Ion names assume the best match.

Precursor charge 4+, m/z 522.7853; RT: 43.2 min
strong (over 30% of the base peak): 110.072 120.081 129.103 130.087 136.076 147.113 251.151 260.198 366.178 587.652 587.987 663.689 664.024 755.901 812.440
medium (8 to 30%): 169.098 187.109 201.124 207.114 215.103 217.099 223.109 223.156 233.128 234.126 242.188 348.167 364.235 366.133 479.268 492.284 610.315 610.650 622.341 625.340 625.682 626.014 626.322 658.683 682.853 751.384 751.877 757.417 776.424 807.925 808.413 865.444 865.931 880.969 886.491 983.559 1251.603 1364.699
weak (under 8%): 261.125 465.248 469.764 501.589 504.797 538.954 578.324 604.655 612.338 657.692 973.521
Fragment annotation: [(147.11, "y1 +K"), (260.20, "y2 +L"), (755.90, "y12^2+"), (812.44, "y13^2+ +L"), (880.97, "y14^2+ +H"), (587.65, "y14^3+"), (625.34, "y15^3+ +L"), (663.69, "y16^3+ +D"), (215.10, "b2 +VD"), (465.25, "b4 +LH"), (233.13, "b4^2+"), (610.32, "b15^3+"), (129.10, "y1-H2O"), (130.09, "y1-NH3"), (242.19, "y2-H2O"), (187.11, "a2"), (223.16, "internal-LH-CO"), (251.15, "internal-LH"), (364.24, "internal-LHL"), (366.13, "internal-SYD"), (366.18, "internal-DLH"), (110.07, "Imm-H"), (120.08, "Imm-F"), (136.08, "Imm-Y"), (587.99, "y14^3+ 13C"), (664.02, "y16^3+ 13C")]
Leading candidate: VDLHLPRFKVEESYDLK
Estimated confidence: probable
Other possibilities: none
Molecular formula: C96H150N24O28
Calculated monoisotopic mass: 2087.1051 Da
Error: +3.3 ppm
Matched intensity: 65%
Backbone bonds with an ion: 7 of 16
Order taken from the database: P6-D15

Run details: Sample organism: Homo sapiens. Peptides were produced with trypsin as the protease. Acquired with HCD fragmentation.